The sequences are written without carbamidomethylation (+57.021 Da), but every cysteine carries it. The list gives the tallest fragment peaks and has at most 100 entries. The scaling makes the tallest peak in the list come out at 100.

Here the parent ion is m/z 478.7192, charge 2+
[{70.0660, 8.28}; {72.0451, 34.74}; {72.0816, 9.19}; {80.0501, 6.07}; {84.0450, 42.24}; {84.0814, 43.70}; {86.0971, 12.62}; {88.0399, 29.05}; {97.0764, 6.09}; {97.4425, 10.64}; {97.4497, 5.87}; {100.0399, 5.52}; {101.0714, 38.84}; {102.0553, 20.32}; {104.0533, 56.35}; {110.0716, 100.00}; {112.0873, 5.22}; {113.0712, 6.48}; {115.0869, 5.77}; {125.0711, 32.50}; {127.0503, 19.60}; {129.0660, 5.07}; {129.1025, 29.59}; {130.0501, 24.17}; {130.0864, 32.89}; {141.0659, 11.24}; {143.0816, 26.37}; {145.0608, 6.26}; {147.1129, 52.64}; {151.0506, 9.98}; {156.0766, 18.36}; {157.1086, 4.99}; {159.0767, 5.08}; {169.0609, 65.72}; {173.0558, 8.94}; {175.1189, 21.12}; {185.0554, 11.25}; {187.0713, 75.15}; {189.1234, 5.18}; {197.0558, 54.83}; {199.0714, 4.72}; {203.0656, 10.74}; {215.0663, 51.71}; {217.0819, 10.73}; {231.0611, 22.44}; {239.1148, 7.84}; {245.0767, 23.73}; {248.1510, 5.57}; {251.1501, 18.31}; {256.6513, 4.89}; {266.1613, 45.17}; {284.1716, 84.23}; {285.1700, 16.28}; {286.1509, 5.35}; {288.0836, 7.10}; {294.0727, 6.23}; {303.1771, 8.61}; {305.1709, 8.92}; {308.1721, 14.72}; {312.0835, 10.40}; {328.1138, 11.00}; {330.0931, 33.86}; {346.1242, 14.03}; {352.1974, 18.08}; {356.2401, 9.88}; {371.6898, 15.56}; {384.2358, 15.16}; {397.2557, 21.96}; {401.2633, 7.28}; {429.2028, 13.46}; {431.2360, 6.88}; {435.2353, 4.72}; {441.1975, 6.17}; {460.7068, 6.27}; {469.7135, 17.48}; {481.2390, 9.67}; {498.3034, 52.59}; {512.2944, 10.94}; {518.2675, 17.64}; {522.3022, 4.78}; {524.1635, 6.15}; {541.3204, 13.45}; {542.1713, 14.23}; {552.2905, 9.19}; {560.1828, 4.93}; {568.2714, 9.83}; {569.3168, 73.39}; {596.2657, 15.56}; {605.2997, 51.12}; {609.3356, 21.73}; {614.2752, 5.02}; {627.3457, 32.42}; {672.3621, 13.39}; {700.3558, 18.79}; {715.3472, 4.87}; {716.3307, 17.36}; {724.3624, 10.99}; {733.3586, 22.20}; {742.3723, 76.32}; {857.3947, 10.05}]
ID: [Acetyl]-GDDETLHK
Reliability: 85%
Other contenders: nothing close
Modifications: acetylation on the N-terminus; Molecular formula: C39H61N11O17; Precursor error: -0.9 ppm; Explained intensity: 58%; Source protein: Myosin-10 (Myh10, Q61879); Location: 1099-1106; Protein's organism: Mus musculus; Observed mass: 955.424 Da; Order taken from the database: none
Matched peaks: 72.0451 is a1 | 84.0450 is immonium E-H2O | 84.0814 is immonium K-NH3 | 86.0971 is immonium L/I | 88.0399 is immonium D | 100.0399 is b1 | 102.0553 is immonium E | 110.0716 is immonium H | 129.1025 is y1-H2O | 130.0864 is y1-NH3 | 147.1129 is y1 | 187.0713 is a2 | 197.0558 is b2-H2O | 203.0656 is int(DD-CO) | 215.0663 is b2 | 217.0819 is int(DE-CO) | 231.0611 is int(DD) | 245.0767 is int(DE) | 251.1501 is int(LH) | 266.1613 is y2-H2O | 284.1716 is y2 | 305.1709 is y5-H2O²⁺ | 312.0835 is b3-H2O | 328.1138 is int(DET-H2O) | 330.0931 is b3 | 346.1242 is int(DET) | 352.1974 is int(TLH) | 371.6898 is y6²⁺ | 397.2557 is y3 | 429.2028 is y7²⁺ | 469.7135 is precursor-H2O²⁺ | 481.2390 is int(ETLH) | 498.3034 is y4 | 542.1713 is b5-H2O | 560.1828 is b5 | 609.3356 is y5-H2O | 627.3457 is y5 | 724.3624 is y6-H2O | 742.3723 is y6 | 857.3947 is y7

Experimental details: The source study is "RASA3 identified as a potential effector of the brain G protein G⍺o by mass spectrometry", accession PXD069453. In terms of species, the sample is from Mus musculus. Experimental condition: material: whole brain lysate immunoprecipitate; treatment: anti-Gαo IP, GDP; dose: 100 µM nucleotide; extract: gel plug in-gel tryptic digest. Digest: trypsin. Fragment spectra were generated by HCD and measured on Q Exactive Plus.